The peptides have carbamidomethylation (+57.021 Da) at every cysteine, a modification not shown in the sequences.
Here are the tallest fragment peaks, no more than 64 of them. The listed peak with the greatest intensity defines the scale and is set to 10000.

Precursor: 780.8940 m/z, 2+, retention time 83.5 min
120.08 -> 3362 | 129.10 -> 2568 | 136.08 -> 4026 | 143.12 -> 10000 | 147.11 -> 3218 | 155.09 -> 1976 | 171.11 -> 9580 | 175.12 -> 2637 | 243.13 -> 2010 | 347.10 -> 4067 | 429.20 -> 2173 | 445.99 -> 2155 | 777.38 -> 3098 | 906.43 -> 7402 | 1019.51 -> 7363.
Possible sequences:
#1 AVEELLECLDLEK (0.99)
Calculated monoisotopic mass: 1559.7753 Da | Precursor error: -1.2 ppm | Bond coverage: 6 of 12 | Species: Homo sapiens | Precursor neutral mass: 1559.773 Da
Peak annotations: 147.11 (y1+), 777.38 (y6+), 906.43 (y7+), 1019.51 (y8+), 171.11 (b2+), 429.20 (b4+), 129.10 (y1-H2O+), 143.12 (a2+), 243.13 (internal EL)

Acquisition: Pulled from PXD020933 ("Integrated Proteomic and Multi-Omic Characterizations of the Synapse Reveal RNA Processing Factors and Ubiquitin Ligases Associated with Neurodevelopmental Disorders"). The study covers Homo sapiens and Mus musculus. Proteolytic enzyme: trypsin. Precursors were fragmented using HCD; instrument: Q Exactive.